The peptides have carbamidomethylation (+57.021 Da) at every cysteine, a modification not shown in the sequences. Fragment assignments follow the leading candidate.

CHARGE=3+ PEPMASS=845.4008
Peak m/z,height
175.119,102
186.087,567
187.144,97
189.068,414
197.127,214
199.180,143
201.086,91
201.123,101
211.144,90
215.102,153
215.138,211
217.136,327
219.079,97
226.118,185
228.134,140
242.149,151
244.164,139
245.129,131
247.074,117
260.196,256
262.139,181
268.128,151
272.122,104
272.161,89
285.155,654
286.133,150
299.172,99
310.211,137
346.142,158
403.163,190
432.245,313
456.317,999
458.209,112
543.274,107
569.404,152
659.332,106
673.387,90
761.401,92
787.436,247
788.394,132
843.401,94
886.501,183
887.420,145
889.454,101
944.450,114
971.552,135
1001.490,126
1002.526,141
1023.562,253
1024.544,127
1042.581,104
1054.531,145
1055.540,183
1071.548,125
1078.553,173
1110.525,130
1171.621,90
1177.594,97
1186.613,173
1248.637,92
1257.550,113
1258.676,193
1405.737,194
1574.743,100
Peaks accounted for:
189.068: b2
262.139: y2
299.172: int LNA
346.142: int MVD
403.163: b4
432.245: y4
543.274: y5-NH3
673.387: y6
787.436: y7
843.401: y14-NH3^2+
886.501: y8
887.420: y15^2+
944.450: y16^2+
1023.562: y9
1186.613: y10
1574.743: y13
Interpretation: GMVDMLNAQDCLYHVNLQGLDK (99%)
Modifications: only the fixed ones; Calculated monoisotopic mass: 2533.1764 Da; Explained intensity: 25%; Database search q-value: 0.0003; Neutral mass: 2533.181 Da; Residues the ladder does not order: G1-M2, V3-D4, M5-L6, A8-Q9, D10-L12, L17-Q18, G19-L20, D21-K22

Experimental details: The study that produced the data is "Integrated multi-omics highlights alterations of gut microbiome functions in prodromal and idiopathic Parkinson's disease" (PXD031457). Recorded for this sample: organism: human gut metagenome; material: feces. The enzyme used for digestion was trypsin. Spectra were acquired on Q Exactive HF.